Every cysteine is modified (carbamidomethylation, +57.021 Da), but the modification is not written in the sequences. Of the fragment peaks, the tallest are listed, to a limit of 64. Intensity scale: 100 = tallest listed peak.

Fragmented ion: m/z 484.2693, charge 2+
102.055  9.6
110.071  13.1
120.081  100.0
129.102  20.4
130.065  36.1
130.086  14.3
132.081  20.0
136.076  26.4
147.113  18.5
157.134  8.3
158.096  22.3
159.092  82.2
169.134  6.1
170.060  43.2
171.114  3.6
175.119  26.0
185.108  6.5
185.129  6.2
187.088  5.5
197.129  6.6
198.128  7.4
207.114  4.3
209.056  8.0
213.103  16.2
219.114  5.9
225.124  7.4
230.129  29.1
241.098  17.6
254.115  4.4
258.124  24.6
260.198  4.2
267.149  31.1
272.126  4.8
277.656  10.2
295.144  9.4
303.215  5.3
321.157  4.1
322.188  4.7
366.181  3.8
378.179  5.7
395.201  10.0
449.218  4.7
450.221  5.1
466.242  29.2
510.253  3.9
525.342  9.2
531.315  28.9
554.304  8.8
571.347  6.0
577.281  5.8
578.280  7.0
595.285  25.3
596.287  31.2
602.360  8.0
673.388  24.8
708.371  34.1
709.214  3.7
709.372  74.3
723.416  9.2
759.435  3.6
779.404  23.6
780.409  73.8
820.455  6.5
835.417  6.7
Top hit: FFAAPSSIK
Assignment confidence: probable
Lower-ranked matches: none
Modifications: none | Formula: C47H70N10O12 | Calculated monoisotopic mass: 966.5175 Da | Matched intensity: 24% | Bonds covered: 6 of 8 | Cleavage: one end was not made by the enzyme
Annotated peaks:
102.055  9.6 [n/a]
110.071  13.1 [n/a]
120.081  100.0 [Imm-F]
129.102  20.4 [y1-H2O]
130.065  36.1 [n/a]
130.086  14.3 [y1-NH3]
132.081  20.0 [n/a]
136.076  26.4 [n/a]
147.113  18.5 [y1]
157.134  8.3 [n/a]
158.096  22.3 [n/a]
159.092  82.2 [n/a]
169.134  6.1 [n/a]
170.060  43.2 [n/a]
171.114  3.6 [n/a]
175.119  26.0 [n/a]
185.108  6.5 [n/a]
185.129  6.2 [n/a]
187.088  5.5 [n/a]
197.129  6.6 [n/a]
198.128  7.4 [n/a]
207.114  4.3 [n/a]
209.056  8.0 [n/a]
213.103  16.2 [n/a]
219.114  5.9 [n/a]
225.124  7.4 [n/a]
230.129  29.1 [n/a]
241.098  17.6 [n/a]
254.115  4.4 [internal PSS-H2O]
258.124  24.6 [n/a]
260.198  4.2 [y2]
267.149  31.1 [a2]
272.126  4.8 [internal PSS]
277.656  10.2 [n/a]
295.144  9.4 [b2]
303.215  5.3 [n/a]
321.157  4.1 [n/a]
322.188  4.7 [n/a]
366.181  3.8 [b3]
378.179  5.7 [n/a]
395.201  10.0 [n/a]
449.218  4.7 [n/a]
450.221  5.1 [n/a]
466.242  29.2 [n/a]
510.253  3.9 [n/a]
525.342  9.2 [n/a]
531.315  28.9 [y5]
554.304  8.8 [n/a]
571.347  6.0 [n/a]
577.281  5.8 [n/a]
578.280  7.0 [n/a]
595.285  25.3 [n/a]
596.287  31.2 [n/a]
602.360  8.0 [n/a]
673.388  24.8 [y7]
708.371  34.1 [n/a]
709.214  3.7 [n/a]
709.372  74.3 [n/a]
723.416  9.2 [n/a]
759.435  3.6 [n/a]
779.404  23.6 [n/a]
780.409  73.8 [n/a]
820.455  6.5 [y8]
835.417  6.7 [n/a]

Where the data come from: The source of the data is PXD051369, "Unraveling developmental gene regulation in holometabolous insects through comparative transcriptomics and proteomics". Biological source: Bombyx mori. The sample: material: whole animal; time: pupa, day 3 post-pupation; stage: pupa. Digest: trypsin. Fragment spectra were generated by HCD and measured on Orbitrap Exploris 480.